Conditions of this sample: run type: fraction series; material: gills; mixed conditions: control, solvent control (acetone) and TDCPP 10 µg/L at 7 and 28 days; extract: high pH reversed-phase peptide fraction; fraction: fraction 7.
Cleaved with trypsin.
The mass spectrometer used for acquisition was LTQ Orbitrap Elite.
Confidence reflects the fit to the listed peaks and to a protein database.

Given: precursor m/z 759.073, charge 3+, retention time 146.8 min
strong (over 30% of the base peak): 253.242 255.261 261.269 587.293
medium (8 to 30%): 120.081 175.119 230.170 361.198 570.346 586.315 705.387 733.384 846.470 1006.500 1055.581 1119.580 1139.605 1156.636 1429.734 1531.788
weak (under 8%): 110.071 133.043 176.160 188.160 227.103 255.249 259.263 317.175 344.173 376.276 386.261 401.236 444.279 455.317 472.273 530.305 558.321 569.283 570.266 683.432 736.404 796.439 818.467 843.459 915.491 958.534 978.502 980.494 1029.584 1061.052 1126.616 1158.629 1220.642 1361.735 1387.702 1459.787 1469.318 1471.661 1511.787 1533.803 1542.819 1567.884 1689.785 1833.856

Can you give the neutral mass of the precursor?
2274.197 Da; that is (m/z − 1.00728) times 3.

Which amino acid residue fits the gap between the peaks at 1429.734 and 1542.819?
The distance between the peaks is 113.085, which fits the residue mass of leucine or isoleucine (L/I), 113.084.

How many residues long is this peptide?
Number of residues: 16.

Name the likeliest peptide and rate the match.
[TMT6plex]-GGGANFLC[Carbamidomethyl]LPK[TMT6plex]DPEWR (confidence 0.99)

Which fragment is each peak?
imm(F) = 120.081, imm(C(cam)) = 133.043, y1+ = 175.119, internal PE = 227.103, tag ion = 230.170, y2-NH3+ = 344.173, y2+ = 361.198, b3+ = 401.236, a4+ = 444.279, internal PK[TMT6plex] = 455.317, b4+ = 472.273, a5+ = 558.321, b5-NH3+ = 569.283, y4-NH3+ = 570.266, internal PK[TMT6plex]D = 570.346, b5+ = 586.315, y4+ = 587.293, internal LPK[TMT6plex]D = 683.432, a6+ = 705.387, b6+ = 733.384, internal PK[TMT6plex]DPE = 796.439, a7+ = 818.467, b7+ = 846.470, a8+ = 978.502, b8+ = 1006.500, b9+ = 1119.580, y7-NH3+ = 1139.605, y7+ = 1156.636, y9+ = 1429.734, y10+ = 1542.819
Probable co-eluting peptide: [TMT6plex]-K[TMT6plex]WDTC[Carbamidomethyl]APESVLAAVGGR, 3+, precursor 759.08. Ions: y6+ = 530.305, y10+ = 958.534, y11+ = 1055.581, y12+ = 1126.616, b6+ = 1220.642, y14+ = 1387.702